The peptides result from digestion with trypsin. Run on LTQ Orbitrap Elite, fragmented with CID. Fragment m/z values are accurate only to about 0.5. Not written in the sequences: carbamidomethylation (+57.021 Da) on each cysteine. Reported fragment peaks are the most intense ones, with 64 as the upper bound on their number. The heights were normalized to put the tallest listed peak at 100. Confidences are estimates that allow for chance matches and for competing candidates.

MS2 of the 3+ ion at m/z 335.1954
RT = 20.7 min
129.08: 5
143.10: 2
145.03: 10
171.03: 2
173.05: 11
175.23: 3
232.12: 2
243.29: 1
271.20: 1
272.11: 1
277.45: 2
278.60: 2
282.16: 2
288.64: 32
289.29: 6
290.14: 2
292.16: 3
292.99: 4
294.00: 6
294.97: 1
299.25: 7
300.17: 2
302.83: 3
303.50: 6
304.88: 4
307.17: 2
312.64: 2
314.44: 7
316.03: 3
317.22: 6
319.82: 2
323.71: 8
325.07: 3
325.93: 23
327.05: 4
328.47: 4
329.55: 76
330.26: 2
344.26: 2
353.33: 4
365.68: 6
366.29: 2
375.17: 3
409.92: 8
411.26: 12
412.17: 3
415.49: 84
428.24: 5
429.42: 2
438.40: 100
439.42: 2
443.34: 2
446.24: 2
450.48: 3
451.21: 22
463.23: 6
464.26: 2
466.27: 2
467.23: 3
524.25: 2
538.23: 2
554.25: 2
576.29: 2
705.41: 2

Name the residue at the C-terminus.
Arginine (R).

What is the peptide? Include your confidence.
KGIEICKR
Conf.: confident, 99%

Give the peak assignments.
175.23 → y1
463.23 → y3
288.64 → y4^2
353.33 → y5^2
409.92 → y6^2
438.40 → y7^2
299.25 → b3
428.24 → b4
415.49 → b7^2
411.26 → b4-NH3
329.55 → p-H2O^3
412.17 → b4-NH3+i
464.26 → y3+i

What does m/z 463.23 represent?
m/z 463.23 is identified as y3, representing the last 3 residues (CKR), charge 1+.